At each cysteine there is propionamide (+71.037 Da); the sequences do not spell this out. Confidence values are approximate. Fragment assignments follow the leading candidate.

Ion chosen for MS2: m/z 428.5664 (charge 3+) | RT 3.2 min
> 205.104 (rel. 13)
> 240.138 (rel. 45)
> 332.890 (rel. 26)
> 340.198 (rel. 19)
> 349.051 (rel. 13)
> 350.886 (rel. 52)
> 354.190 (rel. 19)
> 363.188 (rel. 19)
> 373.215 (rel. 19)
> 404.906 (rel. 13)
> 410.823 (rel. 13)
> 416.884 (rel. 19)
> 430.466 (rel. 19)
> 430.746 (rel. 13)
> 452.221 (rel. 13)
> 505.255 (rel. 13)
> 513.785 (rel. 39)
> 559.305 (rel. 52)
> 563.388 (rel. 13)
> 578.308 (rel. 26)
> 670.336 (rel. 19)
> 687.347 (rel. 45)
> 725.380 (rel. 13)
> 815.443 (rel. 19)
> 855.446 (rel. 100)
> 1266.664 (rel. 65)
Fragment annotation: 373.215 [y3 +TPR], 559.305 [y4 +W], 687.347 [y5 +Q], 815.443 [y6 +K], 513.785 [y8^2 +PN], 578.308 [y9^2 +E], 725.380 [b6], 670.336 [y5-NH3], 505.255 [y8-NH3^2], 240.138 [b2-H2O], 452.221 [b4-NH3], 354.190 [b6-H2O^2]
Top hit: KEPNKQWTPR
Match probability: 99%
Chemical formula: C57H90N18O16; Calculated monoisotopic mass: 1282.6782 Da; Precursor error: -0.7 ppm; Bonds covered: 6 of 9

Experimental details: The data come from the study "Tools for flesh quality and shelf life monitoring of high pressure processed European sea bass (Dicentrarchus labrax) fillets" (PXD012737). This sample is of Dicentrarchus labrax origin. Recorded for this sample: run type: pooled QC. enzyme=trypsin. The mass spectrometer used for acquisition was TripleTOF 5600.